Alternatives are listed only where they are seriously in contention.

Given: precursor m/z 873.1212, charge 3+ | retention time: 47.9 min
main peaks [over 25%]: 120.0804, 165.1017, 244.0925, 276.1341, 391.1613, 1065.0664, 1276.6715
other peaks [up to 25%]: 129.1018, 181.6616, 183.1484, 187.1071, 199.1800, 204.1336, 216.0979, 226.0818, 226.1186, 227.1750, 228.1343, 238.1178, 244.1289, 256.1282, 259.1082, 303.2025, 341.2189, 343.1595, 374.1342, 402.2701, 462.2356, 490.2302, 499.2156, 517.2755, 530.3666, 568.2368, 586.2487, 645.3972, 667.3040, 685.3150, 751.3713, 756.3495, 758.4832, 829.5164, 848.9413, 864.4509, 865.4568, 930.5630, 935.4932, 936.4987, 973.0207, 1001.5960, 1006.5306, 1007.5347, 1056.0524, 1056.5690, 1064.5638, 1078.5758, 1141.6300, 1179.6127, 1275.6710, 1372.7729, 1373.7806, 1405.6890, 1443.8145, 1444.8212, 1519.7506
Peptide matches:
1) FQDVPSAGGESVAGGGTVATALDKVVGK - 0.99
Modified residues: none
Elemental formula: C113H185N31O40
Error: +0.9 ppm
Matched intensity: 58%
Bond coverage: 14 of 27
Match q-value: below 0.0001
Protein: Calpastatin (Cast, P51125)
Protein positions: 181-208
Protein's organism: Mus musculus
Marked peaks:
  391.1613 b_3
  276.1341 b_2
  120.0804 immonium F
  244.0925 internal QD
  374.1342 b_3-NH3
  1064.5638 y_24++
  462.2356 a_4
  1007.5347 y_23-NH3++
  303.2025 y_3
  499.2156 internal PSAGGE
  129.1018 y_1-H2O
  259.1082 b_2-NH3
  1444.8212 y_16 isotope
  1373.7806 y_15 isotope
  204.1336 y_2
  1001.5960 y_10
  490.2302 b_4
  530.3666 y_5
  1056.0524 y_24-NH3++
  1443.8145 y_16
  1372.7729 y_15
  244.1289 internal DK
  216.0979 internal SAG
  930.5630 y_9
  238.1178 internal PSA-H2O
  402.2701 y_4
  343.1595 internal QDV
  645.3972 y_6
  829.5164 y_8
  256.1282 internal PSA
  758.4832 y_7
  228.1343 internal VAG
  187.1071 y_2-NH3

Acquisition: Sample organism: Mus musculus. Experimental condition: material: keratinocytes; genotype: Cre-inducible TurboID-MAP3K1 transgenic. Proteins were proteolysed with trypsin. The mass spectrometer used was Orbitrap Eclipse, with HCD as the fragmentation method.